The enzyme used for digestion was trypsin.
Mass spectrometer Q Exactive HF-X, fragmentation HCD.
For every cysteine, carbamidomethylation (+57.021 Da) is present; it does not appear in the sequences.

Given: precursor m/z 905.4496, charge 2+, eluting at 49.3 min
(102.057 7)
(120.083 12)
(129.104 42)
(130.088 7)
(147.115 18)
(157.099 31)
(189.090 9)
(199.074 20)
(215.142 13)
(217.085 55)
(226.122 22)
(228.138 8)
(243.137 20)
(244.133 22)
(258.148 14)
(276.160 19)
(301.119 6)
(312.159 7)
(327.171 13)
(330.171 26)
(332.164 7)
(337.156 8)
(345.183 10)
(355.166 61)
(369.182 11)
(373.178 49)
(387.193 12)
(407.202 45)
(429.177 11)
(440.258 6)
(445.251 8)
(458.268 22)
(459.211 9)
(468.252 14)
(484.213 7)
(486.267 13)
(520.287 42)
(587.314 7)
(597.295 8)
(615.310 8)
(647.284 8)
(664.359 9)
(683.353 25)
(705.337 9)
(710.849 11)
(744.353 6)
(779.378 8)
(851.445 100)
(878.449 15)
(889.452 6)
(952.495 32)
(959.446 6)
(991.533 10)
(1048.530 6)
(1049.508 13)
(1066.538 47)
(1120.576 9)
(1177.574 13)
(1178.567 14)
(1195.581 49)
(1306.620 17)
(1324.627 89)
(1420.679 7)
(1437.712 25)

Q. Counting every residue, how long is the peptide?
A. A total of 16 residues.

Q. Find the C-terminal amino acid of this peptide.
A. Lysine, K.

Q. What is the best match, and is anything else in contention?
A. GVSEIEENTPAYLMEK
Conf.: 99%

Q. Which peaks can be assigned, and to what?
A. 102.057 E immonium, 129.104 a2, 130.088 y1-NH3, 147.115 y1, 157.099 b2, 189.090 SE-CO internal, 199.074 SE-H2O internal, 215.142 EI-CO internal, 217.085 SE internal, 226.122 b3-H2O, 243.137 EI internal, 244.133 b3, 258.148 y2-H2O, 276.160 y2, 312.159 SEI-H2O internal, 330.171 SEI internal, 332.164 PAY internal, 345.183 a4, 355.166 b4-H2O, 373.178 b4, 407.202 y3, 445.251 PAYL internal, 458.268 a5, 468.252 b5-H2O, 486.267 b5, 520.287 y4, 587.314 a6, 597.295 b6-H2O, 615.310 b6, 683.353 y5, 705.337 PAYLME internal, 710.849 y12-NH3++, 744.353 b7, 851.445 y7, 952.495 y8, 959.446 b9, 1048.530 y9-H2O, 1049.508 y9-NH3, 1066.538 y9, 1177.574 y10-H2O, 1178.567 y10-NH3, 1195.581 y10, 1306.620 y11-H2O, 1324.627 y11, 1420.679 y12-NH3, 1437.712 y12